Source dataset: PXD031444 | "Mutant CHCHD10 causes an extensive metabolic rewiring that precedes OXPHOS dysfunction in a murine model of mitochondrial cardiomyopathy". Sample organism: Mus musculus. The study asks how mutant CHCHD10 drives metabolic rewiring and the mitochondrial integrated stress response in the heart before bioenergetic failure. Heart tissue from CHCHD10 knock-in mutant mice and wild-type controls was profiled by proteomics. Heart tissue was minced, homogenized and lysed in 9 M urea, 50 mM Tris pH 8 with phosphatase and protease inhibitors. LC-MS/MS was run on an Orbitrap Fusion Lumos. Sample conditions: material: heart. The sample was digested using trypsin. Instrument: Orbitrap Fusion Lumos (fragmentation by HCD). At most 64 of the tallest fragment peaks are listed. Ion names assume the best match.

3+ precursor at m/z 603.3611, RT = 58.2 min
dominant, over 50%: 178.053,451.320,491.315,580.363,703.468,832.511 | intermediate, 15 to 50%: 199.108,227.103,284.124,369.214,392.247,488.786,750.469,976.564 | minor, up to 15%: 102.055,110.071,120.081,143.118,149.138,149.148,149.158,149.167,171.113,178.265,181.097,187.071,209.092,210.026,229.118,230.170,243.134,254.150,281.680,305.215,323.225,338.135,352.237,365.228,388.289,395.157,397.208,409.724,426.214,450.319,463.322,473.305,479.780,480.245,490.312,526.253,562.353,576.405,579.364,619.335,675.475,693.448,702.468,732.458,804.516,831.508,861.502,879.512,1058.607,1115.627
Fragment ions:
- 451.320: y1
- 580.363: y2
- 693.448: y3
- 750.469: y4
- 879.512: y5
- 976.564: y6
- 488.786: y6++
- 392.247: b1
- 491.315: b2
- 703.468: b4
- 832.511: b5
- 1058.607: b7
- 1115.627: b8
- 562.353: y2-H2O
- 281.680: y2-H2O++
- 732.458: y4-H2O
- 861.502: y5-H2O
- 479.780: y6-H2O++
- 473.305: b2-H2O
- 463.322: a2
- 576.405: a3
- 675.475: a4
- 804.516: a5
- 143.118: int GI-CO
- 171.113: int GI
- 187.071: int EG
- 199.108: int EP-CO
- 209.092: int EP-H2O
- 227.103: int EP
- 229.118: int VE
- 243.134: int IE
- 284.124: int PEG
- 397.208: int PEGI
- 526.253: int PEGIE
- 102.055: imm E
- 305.215: whole tag
Hits:
* [+304.2071]-SVIVEPEGIEK[+304.2071], probability 99%
Elemental formula: C69[13C]14H140N14[15N]4O25 | Bonds covered: 9 of 10 | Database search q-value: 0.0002 | Order not shown by the fragments: I3-V4